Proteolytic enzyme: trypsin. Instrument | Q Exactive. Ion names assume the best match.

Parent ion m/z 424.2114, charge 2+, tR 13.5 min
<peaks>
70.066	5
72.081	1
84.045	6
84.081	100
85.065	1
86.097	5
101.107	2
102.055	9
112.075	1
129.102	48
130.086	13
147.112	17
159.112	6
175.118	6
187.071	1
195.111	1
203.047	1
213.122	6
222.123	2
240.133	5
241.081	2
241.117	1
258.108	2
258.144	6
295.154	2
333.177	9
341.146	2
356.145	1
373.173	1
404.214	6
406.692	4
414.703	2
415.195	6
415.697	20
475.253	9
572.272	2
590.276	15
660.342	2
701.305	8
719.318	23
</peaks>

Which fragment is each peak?
imm(E-18) at 84.045; imm(K-17) at 84.081; a1 at 101.107; imm(E) at 102.055; y1-18 at 129.102; y1-17 at 130.086; y1 at 147.112; b2-18 at 240.133; b2-17 at 241.117; int. DAA at 258.108; b2 at 258.144; y3 at 333.177; b3-17 at 356.145; b3 at 373.173; y4 at 404.214; p-17^2 at 415.697; y5 at 475.253; b6 at 572.272; y6 at 590.276; b7 at 701.305; y7 at 719.318

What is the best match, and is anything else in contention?
  KEDAAGEK - confident

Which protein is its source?
Ankyrin 2 (ANK2, F7H4E8, Macaca mulatta), residues 2073 to 2080; number of other genes with the same peptide: 1.

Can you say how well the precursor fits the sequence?
Since the calculated m/z is 424.2114, the error works out to -0.1 ppm.

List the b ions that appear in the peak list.
b2, b3, b6 and b7.

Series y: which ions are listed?
y1, y3, y4, y5, y6 and y7.